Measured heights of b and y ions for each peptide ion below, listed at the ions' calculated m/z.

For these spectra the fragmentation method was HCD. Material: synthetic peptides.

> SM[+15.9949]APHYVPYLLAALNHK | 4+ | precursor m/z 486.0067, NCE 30
147.1128 13 y1
235.0747 12 b2
270.6154 4 b5 2+
284.1717 23 y2
291.6715 11 y5 2+
327.1901 22 y6 2+
352.1471 4 b6 2+
383.7321 14 y7 2+
398.2146 22 y3
401.6812 18 b7 2+
450.2076 35 b8 2+
511.2987 27 y4
513.6208 5 y13 3+
531.7393 17 b9 2+
540.2235 12 b5
570.3322 17 y10 2+
582.3358 64 y5
588.2813 17 b10 2+
653.3729 100 y6
703.2868 4 b6
766.4570 36 y7
802.3552 42 b7
879.5411 13 y8
1062.4713 52 b9
1175.5554 12 b10

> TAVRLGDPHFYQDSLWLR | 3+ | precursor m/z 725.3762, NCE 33
173.0921 2 b2
175.1190 7 y1
271.1765 1 b5 2+
288.2030 1 y2
428.2616 2 b4
474.2565 9 b9 2+
547.7907 2 b10 2+
629.3224 1 b11 2+
674.3984 11 y5
682.8409 16 y10 2+
693.3517 2 b12 2+
713.3940 100 b7
731.3673 23 y11 2+
750.8651 1 b13 2+
789.4254 6 y6
794.3812 1 b14 2+
810.4468 7 b8
917.4839 10 y7
947.5057 3 b9
1080.5472 22 y8
1094.5741 1 b10
1227.6157 27 y9

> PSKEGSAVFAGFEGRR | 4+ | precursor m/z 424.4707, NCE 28
157.0972 1 b3 2+
175.1190 2 y1
185.0921 1 b2
194.6244 4 y3 2+
221.6185 1 b4 2+
241.1295 1 y6 3+
250.1292 1 b5 2+
259.1457 1 y4 2+
264.8086 1 y7 3+
293.6452 1 b6 2+
313.1870 3 b3
313.8314 5 y8 3+
329.1638 5 b7 2+
332.6799 1 y5 2+
346.8542 1 y9 3+
361.1906 19 y6 2+
378.6980 4 b8 2+
388.2415 1 y3
396.7092 45 y7 2+
442.2296 1 b4
452.2322 1 b9 2+
470.2434 100 y8 2+
487.7507 1 b10 2+
499.2511 2 b5
504.2635 3 y14 3+
507.5879 1 b15 3+
516.2615 1 b11 2+
517.2841 1 y4
519.7776 20 y9 2+
533.2742 9 y15 3+
555.2961 7 y10 2+
586.2831 1 b6
589.7957 1 b12 2+
598.8122 1 y11 2+
627.3229 5 y12 2+
657.3203 8 b7
664.3525 1 y5
682.8277 1 b14 2+
691.8442 8 y13 2+
721.3740 1 y6
756.3887 3 b8
792.4111 1 y7
903.4570 1 b9

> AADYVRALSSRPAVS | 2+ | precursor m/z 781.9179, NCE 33
106.0499 1 y1
143.0815 4 b2
205.1183 3 y2
258.1085 14 b3
373.2082 10 y4
421.1718 7 b4
474.2509 1 b9 2+
520.2402 3 b5
522.3015 3 y10 2+
529.3093 2 y5
571.8356 2 y11 2+
595.8174 37 b11 2+
616.3413 4 y6
653.3673 100 y12 2+
676.3413 5 b6
679.8624 10 b13 2+
703.3734 12 y7
710.8808 6 y13 2+
729.3966 24 b14 2+
746.3994 1 y14 2+
747.3784 2 b7
816.4574 9 y8
860.4625 6 b8
887.4945 15 y9
947.4945 2 b9
1034.5265 2 b10
1190.6277 1 b11

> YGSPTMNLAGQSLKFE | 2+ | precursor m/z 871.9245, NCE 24
148.0604 1 y1
221.0921 11 b2
295.1288 26 y2
308.1241 13 b3
405.1768 1 b4
423.2238 32 y3
506.2245 4 b5
536.3079 8 y4
619.3159 1 y11 2+
623.3399 22 y5
637.2650 7 b6
669.8397 1 y12 2+
718.3661 100 y13 2+
724.8638 2 b14 2+
751.3079 4 b7
751.3985 4 y6
761.8821 30 y14 2+
790.3929 6 y15 2+
798.3979 15 b15 2+
808.4199 31 y7
864.3920 9 b8
879.4570 31 y8
935.4291 9 b9
992.4506 1 b10
992.5411 11 y9
1106.5841 20 y10
1120.5092 7 b11
1207.5413 3 b12
1237.6245 9 y11
1320.6252 9 b13
1338.6722 6 y12
1435.7250 13 y13
1448.7202 5 b14
1522.7570 2 y14
1579.7784 2 y15

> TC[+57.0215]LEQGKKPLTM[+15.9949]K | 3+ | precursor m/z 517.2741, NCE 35
147.1128 37 y1
262.0856 66 b2
294.1482 8 y2
303.1700 21 y5 2+
367.2175 6 y6 2+
375.1697 7 b3
395.1959 14 y3
508.2799 9 y4
523.8050 11 y9 2+
588.3263 28 y10 2+
605.3327 39 y5
644.8683 100 y11 2+
724.8836 57 y12 2+
733.4277 12 y6
918.5441 8 y8

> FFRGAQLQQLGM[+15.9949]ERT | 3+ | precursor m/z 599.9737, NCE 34
120.0655 2 y1
276.1666 12 y2
290.1555 2 b5 2+
295.1441 2 b2
354.1848 13 b6 2+
361.6787 4 y6 2+
405.2092 11 y3
410.7269 11 b7 2+
451.2452 7 b3
474.7561 7 b8 2+
538.7855 5 b9 2+
546.2793 13 y9 2+
552.2446 6 y4
579.3038 17 b5
595.3275 2 b10 2+
609.2661 78 y5
707.3624 100 b6
722.3502 39 y6
820.4464 48 b7
850.4088 33 y7
948.5050 29 b8
978.4673 6 y8
1076.5636 16 b9

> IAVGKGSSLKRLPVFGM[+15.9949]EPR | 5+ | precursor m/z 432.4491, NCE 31
136.5895 3 y2 2+
175.1190 26 y1
185.1284 24 b2
272.1717 100 y2
274.6285 4 y4 2+
284.1969 1 b3
303.1392 2 y5 2+
307.1870 3 b7 2+
341.2183 1 b4
366.5645 2 b11 3+
376.6734 4 y6 2+
401.2143 21 y3
436.6101 1 b13 3+
449.2518 2 y11 3+
469.6329 2 b14 3+
471.2926 1 b10 2+
515.9572 1 y13 3+
537.6629 4 b16 3+
548.2497 9 y4
549.3431 5 b11 2+
563.9750 2 y15 3+
605.2712 22 y5
605.8851 1 b12 2+
625.6805 8 y17 3+
673.3741 1 y11 2+
703.9457 3 b14 2+
752.3396 6 y6
805.9907 4 b16 2+
845.4589 3 y15 2+